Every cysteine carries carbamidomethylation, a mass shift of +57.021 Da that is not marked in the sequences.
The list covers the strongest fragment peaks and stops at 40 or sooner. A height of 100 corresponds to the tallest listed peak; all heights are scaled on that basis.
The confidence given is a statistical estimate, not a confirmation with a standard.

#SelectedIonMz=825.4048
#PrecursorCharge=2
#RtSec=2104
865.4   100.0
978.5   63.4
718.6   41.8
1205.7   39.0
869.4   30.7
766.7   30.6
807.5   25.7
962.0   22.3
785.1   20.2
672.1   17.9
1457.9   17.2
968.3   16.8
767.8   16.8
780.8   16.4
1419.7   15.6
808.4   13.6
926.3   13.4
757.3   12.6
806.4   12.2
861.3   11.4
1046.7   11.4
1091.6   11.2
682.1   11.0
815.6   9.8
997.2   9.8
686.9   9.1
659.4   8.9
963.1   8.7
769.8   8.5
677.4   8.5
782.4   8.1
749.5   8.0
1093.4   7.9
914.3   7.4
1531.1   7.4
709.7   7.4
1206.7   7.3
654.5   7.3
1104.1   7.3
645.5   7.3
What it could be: {"TEDVNLIFEDEAVR": "90%"}
Chemical formula: C71H112N18O27; Intensity explained: 41%; Protein: ATP-dependent protease ATPase subunit ClpY (clpY, A0A1F2PDL3); Location: 386-399; Observed mass: 1648.795 Da
Peak assignments: b6-H2O 654.5 | y6 718.6 | y7 865.4 | b8-H2O 914.3 | y8 978.5 | y9 1091.6 | y10 1205.7 | y10 iso1 1206.7 | y12 1419.7

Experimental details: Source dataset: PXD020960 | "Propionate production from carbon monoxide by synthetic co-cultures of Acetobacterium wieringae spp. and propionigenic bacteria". Species in the dataset: Acetobacterium wieringae and Anaerotignum neopropionicum DSM 3847. Sample details: strain: Acetobacterium wieringae strain JM + Anaerotignum neopropionicum DSM 3847; material: cell pellet; treatment: carbon monoxide with 20 mM acetate; medium: basal medium with 1 mM formate, 0.1 g/L yeast extract, 20 mM acetate, CO/N2/CO2 (50:30:20) headspace; time: day 4; extract: SDS lysate, in-gel trypsin digest; fraction: gel slice 2. Proteins were proteolysed with trypsin. Precursors were fragmented using CID; instrument: LTQ Orbitrap. Expect fragment mass errors of up to 0.5 m/z.